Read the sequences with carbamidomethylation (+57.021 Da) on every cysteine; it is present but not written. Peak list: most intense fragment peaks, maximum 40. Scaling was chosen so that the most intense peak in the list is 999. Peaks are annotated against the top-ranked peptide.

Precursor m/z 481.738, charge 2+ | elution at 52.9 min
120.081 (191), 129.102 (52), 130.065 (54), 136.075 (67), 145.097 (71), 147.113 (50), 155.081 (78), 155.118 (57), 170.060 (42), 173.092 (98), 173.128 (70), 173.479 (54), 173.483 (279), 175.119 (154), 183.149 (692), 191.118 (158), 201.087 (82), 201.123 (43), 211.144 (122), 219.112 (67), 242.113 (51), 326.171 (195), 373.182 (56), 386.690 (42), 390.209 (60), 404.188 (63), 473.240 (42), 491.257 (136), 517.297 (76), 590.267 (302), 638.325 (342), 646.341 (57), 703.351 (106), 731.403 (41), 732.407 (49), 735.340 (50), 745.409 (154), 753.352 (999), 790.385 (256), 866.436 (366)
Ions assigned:
175.119: y1
404.188: y3
590.267: y4
703.351: y5
790.385: y6
173.092: b2
386.690: y6-H2O 2+
155.081: b2-H2O
242.113: b3-H2O
145.097: a2
Interpretation: ATSLWNDR - 0.99
Modified residues: none
Formula: C41H63N13O14
Monoisotopic mass: 961.4617 Da
Matched intensity: 21%
Species: Chlamydomonas reinhardtii
Neutral mass: 961.461 Da
Order not shown by the fragments: A1-T2, N6-D7

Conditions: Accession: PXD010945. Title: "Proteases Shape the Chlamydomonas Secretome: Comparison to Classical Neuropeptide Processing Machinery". Sample source (organism): Chlamydomonas reinhardtii. Recorded for this sample: material: soluble secretome of mating gametes; extract: SDS-PAGE gel slice, tryptic digest. For digestion, trypsin was used. Recorded with HCD fragmentation (instrument: Orbitrap Fusion).